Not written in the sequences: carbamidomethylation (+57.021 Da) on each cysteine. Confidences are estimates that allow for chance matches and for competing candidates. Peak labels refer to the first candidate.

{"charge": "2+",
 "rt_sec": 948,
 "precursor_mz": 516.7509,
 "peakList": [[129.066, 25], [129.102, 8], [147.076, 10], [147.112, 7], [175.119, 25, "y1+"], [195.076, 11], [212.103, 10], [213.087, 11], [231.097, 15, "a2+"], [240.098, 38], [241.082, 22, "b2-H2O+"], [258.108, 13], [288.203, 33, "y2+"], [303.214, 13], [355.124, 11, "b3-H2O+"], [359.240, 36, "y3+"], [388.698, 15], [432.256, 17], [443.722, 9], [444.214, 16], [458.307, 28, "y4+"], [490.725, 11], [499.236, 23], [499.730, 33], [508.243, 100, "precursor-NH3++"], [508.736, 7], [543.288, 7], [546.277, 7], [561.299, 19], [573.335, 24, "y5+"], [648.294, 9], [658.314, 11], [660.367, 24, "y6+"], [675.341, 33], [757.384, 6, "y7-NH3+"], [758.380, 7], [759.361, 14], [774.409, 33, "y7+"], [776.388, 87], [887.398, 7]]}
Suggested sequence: EENSDVAIR [0.99]
Mods: none; Formula: C41H69N13O18; Theoretical neutral mass: 1031.4884 Da; Mass error: -1.1 ppm; Share of listed intensity explained: 43%; Backbone bonds with an ion: 7 of 8; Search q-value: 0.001; Specificity: one end was not made by the enzyme

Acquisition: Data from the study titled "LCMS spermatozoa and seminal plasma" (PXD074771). Derived from Equus caballus. Experimental condition: material: seminal plasma. The proteins had been digested by trypsin. The spectra come from Q Exactive HF, and fragmentation was by HCD.